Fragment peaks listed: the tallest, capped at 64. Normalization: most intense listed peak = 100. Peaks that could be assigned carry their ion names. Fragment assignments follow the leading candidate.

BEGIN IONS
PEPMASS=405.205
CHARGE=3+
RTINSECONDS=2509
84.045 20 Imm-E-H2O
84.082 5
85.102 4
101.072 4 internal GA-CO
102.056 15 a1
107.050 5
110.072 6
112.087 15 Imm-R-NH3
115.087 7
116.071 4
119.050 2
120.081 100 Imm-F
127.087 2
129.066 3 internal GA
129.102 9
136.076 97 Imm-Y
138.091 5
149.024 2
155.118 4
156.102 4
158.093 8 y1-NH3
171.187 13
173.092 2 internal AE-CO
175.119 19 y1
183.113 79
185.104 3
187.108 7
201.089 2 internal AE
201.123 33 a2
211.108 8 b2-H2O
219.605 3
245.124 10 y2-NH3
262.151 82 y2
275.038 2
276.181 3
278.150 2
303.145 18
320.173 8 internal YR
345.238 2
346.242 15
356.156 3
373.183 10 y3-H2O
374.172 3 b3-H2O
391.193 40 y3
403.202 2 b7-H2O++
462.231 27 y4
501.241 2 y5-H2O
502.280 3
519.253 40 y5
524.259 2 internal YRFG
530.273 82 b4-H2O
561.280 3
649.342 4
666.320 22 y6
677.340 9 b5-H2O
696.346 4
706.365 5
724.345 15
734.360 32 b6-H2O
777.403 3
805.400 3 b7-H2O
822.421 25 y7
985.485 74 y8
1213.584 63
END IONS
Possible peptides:
#1 EVYRFGAESR [very strong, 99%]
Modifications: none
Elemental formula: C53H80N16O17
Calculated mass: 1212.5887 Da
Bonds covered: 8 of 9
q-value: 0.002
Protein: Coiled-coil domain-containing protein 92 (CCDC92, Q53HC0)
Location: 220-229
Organism: Homo sapiens
Observed mass: 1212.593 Da

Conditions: The sample was sourced from Homo sapiens. Experimental condition: extract: MHC class I immunoprecipitated peptides. Data were acquired on peptides that had not been treated with a protease. Instrument used: orbitrap.